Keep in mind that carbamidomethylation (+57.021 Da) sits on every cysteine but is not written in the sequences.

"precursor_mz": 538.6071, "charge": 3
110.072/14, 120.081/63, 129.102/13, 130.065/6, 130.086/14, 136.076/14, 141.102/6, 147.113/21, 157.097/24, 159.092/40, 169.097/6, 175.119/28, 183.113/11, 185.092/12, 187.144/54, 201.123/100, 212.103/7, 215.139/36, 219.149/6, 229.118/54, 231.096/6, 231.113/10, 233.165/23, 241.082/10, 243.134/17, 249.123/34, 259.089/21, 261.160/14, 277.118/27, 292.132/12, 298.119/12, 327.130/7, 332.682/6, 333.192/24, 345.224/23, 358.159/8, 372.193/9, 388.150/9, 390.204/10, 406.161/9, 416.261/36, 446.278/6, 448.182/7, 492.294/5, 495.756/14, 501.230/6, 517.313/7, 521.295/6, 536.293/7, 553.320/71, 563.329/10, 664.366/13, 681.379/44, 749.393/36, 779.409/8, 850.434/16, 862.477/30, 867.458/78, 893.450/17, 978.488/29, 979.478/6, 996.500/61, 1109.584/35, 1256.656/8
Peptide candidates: {"VEEFLEWQHAGLR": "99%"}
Modified residues: none; Monoisotopic mass: 1612.7998 Da; Precursor mass error: -0.2 ppm; Explained intensity: 66%; Bonds covered: 10 of 12; Precursor neutral mass: 1612.799 Da; Stretches of unproven order: V1-E2, G11-L12
Ions assigned:
110.07 imm(H)
120.08 imm(F)
159.09 imm(W)
175.12 y1
201.12 a2
215.14 LE-CO internal
229.12 b2
233.17 FL-CO internal
243.13 LE internal
249.12 EF-CO internal
261.16 FL internal
277.12 EF internal
332.68 y6-NH3++
345.22 y3
358.16 b3
372.19 EFL-H2O internal
388.15 EEF-H2O internal
390.20 EFL internal
406.16 EEF internal
416.26 y4
536.29 y5-NH3
553.32 y5
681.38 y6
850.43 y7-NH3
867.46 y7
978.49 y8-H2O
979.48 y8-NH3
996.50 y8
1109.58 y9
1256.66 y10

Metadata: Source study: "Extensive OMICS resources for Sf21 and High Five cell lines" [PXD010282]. Species in the dataset: Spodoptera frugiperda and Trichoplusia ni. The sample: strain: Sf21; material: cells; extract: tryptic peptides, high pH reversed-phase prefractionated; method: MaxQuant Andromeda peak list, HCD FTMS. Digestion of the proteins employed trypsin. Charge deconvolution was applied to those fragments whose charge was readable.